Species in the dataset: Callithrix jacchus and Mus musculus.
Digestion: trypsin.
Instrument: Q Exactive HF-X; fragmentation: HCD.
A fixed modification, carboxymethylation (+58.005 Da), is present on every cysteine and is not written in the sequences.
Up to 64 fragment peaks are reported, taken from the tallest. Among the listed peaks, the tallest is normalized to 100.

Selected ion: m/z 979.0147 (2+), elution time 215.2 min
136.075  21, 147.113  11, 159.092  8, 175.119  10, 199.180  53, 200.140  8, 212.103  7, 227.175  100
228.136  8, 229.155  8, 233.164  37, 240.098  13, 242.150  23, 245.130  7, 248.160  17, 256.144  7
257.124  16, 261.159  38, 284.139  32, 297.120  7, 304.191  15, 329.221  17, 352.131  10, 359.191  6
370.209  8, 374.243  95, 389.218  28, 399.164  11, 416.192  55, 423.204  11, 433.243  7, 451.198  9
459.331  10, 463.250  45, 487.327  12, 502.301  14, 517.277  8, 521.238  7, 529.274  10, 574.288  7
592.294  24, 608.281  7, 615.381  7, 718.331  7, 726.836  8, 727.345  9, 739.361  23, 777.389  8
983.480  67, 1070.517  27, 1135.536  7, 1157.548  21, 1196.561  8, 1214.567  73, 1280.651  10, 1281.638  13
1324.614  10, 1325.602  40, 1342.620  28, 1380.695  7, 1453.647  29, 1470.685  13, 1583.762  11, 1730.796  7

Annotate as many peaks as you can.
147.11  y1 +K
248.16  y2 +T
463.25  y4 +SQ
592.29  y5 +E
739.36  y6 +F
983.48  y8 +PF
1070.52  y9 +S
1157.55  y10 +S
1214.57  y11 +G
1342.62  y12 +Q
1470.69  y13 +Q
1583.76  y14 +L
227.18  b2 +II
374.24  b3 +F
487.33  b4 +L
615.38  b5 +Q
359.19  y3-NH3
1196.56  y11-H2O
1324.61  y12-H2O
1325.60  y12-NH3
1453.65  y13-NH3
726.84  y13-H2O^2
199.18  a2
459.33  a4
233.16  int(IF-CO)
242.15  int(LQ)
245.13  int(PF)
257.12  int(QQ)
261.16  int(IF)
370.21  int(LQQ)
389.22  int(FLQ)
502.30  int(IFLQ)
517.28  int(FLQQ)
521.24  int(PFFE)

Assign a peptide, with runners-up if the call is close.
* IIFLQQGSSPFFESQTK - probable

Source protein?
Erythrocyte membrane protein band 4.1 like 3 (EPB41L3, F7GJS5, Callithrix jacchus), residues 595 to 611.